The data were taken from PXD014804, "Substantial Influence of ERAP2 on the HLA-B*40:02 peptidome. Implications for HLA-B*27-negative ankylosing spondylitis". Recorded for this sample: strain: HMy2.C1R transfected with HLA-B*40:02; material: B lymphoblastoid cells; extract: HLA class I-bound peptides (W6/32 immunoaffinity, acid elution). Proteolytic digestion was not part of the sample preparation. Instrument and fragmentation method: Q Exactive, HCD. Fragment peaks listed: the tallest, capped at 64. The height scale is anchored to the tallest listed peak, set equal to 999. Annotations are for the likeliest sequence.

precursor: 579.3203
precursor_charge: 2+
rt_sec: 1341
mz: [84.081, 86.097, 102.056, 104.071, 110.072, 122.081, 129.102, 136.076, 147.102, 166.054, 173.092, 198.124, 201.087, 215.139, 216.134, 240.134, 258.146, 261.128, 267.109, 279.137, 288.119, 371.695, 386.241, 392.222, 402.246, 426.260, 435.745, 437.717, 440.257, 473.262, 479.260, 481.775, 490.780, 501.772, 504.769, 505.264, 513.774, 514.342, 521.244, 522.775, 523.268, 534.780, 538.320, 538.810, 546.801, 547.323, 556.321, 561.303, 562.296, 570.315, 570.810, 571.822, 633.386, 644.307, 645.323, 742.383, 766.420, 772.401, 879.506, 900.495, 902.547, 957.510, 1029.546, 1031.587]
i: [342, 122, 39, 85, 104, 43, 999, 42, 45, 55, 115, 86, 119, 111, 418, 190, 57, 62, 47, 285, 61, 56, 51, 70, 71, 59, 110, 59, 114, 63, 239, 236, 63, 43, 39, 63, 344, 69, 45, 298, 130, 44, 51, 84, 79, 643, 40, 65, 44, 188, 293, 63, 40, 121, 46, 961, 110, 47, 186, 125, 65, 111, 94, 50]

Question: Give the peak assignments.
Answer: 84.081 is immonium K-NH3 | 86.097 is immonium L/I | 102.056 is immonium E | 110.072 is immonium H | 215.139 is y2-CH4SO | 240.134 is b2-H2O | 258.146 is b2 | 261.128 is y2-H2O | 279.137 is y2 | 386.241 is b3 | 392.222 is y3 | 440.257 is b7++ | 504.769 is b8-H2O++ | 505.264 is b8-NH3++ | 513.774 is b8++ | 514.342 is b4 | 547.323 is p-CH4SO++ | 570.315 is p-H2O++ | 570.810 is p-NH3++ | 633.386 is b5-H2O | 644.307 is y5 | 766.420 is b6 | 772.401 is y6 | 879.506 is b7 | 900.495 is y7 | 1029.546 is y8

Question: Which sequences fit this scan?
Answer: KEKKHDIM[Oxidation]I
Estimated confidence: near certain